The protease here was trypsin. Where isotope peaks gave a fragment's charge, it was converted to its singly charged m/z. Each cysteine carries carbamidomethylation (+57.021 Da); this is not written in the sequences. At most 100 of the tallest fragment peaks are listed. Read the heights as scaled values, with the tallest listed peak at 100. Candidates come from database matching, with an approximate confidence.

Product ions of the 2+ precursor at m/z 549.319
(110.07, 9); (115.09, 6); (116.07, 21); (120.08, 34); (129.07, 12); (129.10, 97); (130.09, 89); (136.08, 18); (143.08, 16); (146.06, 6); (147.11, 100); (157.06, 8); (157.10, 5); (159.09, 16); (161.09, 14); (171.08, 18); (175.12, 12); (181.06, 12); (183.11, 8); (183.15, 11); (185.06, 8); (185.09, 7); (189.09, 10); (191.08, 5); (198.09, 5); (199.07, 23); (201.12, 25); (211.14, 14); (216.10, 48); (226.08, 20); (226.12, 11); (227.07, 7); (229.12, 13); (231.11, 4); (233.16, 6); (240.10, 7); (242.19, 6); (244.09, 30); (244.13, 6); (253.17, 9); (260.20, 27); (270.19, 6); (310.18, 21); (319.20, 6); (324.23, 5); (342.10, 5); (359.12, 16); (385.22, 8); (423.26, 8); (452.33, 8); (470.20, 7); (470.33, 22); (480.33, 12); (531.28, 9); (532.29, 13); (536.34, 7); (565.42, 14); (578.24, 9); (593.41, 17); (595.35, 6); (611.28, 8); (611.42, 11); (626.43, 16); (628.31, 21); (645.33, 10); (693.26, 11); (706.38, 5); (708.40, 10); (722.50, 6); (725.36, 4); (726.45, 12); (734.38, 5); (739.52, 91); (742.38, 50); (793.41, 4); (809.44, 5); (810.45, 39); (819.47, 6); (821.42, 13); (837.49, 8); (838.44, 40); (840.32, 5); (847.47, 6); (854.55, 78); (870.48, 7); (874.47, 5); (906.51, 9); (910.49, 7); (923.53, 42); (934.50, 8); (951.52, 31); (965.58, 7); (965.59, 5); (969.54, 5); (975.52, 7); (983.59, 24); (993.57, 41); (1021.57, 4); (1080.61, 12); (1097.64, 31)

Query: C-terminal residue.
K (lysine).

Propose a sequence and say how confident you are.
{"NEDLRPLLK": 0.99}

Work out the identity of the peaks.
147.11: y1 +K | 260.20: y2 +L | 470.33: y4 +PL | 626.43: y5 +R | 739.52: y6 +L | 854.55: y7 +D | 983.59: y8 +E | 244.09: b2 +NE | 359.12: b3 +D | 628.31: b5 +LR | 725.36: b6 +P | 838.44: b7 +L | 951.52: b8 +L | 129.10: y1-H2O | 130.09: y1-NH3 | 242.19: y2-H2O | 722.50: y6-NH3 | 965.58: y8-H2O | 226.08: b2-H2O | 227.07: b2-NH3 | 342.10: b3-NH3 | 611.28: b5-NH3 | 821.42: b7-NH3 | 934.50: b8-NH3 | 216.10: a2 | 810.45: a7 | 923.53: a8 | 1097.64: prec | 183.15: int(PL-CO) | 201.12: int(DL-CO) | 211.14: int(PL) | 229.12: int(DL) | 270.19: int(LR) | 324.23: int(PLL) | 385.22: int(DLR) | 480.33: int(LRPL)

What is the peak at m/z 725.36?
At m/z 725.36: b6, corresponding to the first 6 residues (NEDLRP), charge 1+.

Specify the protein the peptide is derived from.
Transient receptor potential cation channel protein painless (LOC118267414, A0A9R0D1Z4, Spodoptera frugiperda), residues 507 to 515 (shared; other genes: 1).

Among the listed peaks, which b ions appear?
b2, b3, b5, b6, b7 and b8.